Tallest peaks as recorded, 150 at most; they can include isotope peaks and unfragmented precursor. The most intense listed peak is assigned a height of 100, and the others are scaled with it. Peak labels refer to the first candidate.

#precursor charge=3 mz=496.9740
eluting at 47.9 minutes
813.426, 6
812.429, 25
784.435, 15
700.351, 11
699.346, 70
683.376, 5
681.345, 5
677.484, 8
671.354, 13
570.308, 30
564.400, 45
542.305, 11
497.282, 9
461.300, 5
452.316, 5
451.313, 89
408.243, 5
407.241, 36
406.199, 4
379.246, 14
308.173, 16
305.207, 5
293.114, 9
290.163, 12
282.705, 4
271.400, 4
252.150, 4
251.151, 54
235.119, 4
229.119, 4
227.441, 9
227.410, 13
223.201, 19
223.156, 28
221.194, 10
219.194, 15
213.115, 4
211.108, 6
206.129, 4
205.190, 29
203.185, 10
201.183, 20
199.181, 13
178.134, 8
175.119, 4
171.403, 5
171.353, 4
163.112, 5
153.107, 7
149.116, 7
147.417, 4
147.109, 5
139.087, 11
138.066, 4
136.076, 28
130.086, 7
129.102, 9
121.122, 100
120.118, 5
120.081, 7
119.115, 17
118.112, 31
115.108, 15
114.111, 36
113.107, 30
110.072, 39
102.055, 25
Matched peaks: 451.313 y1, 564.400 y2, 282.705 y2^2+, 677.484 y3, 251.151 b2, 308.173 b3, 407.241 b4, 570.308 b5, 699.346 b6, 812.429 b7, 290.163 b3-H2O, 681.345 b6-H2O, 223.156 a2, 379.246 a4, 542.305 a5, 671.354 a6, 784.435 a7, 293.114 internal YE, 406.199 internal YEL, 102.055 imm(E), 110.072 imm(H), 136.076 imm(Y), 113.107 reporter ion, 114.111 reporter ion, 115.108 reporter ion, 118.112 reporter ion, 119.115 reporter ion, 120.118 reporter ion, 121.122 reporter ion, 408.243 b4 isotope, 452.316 y1 isotope, 700.351 b6 isotope, 813.426 b7 isotope
Potential peptides:
#1 HLGVYELLLK[iTRAQ8plex] - firm, 99%
Formula: C64[13C]7H117N16[15N]O17
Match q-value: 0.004

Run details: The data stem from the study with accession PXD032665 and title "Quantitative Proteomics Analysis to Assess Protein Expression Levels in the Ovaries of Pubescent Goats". The sample originates from Capra hircus. The digesting enzyme was trypsin. The mass spectrometer was Q Exactive HF.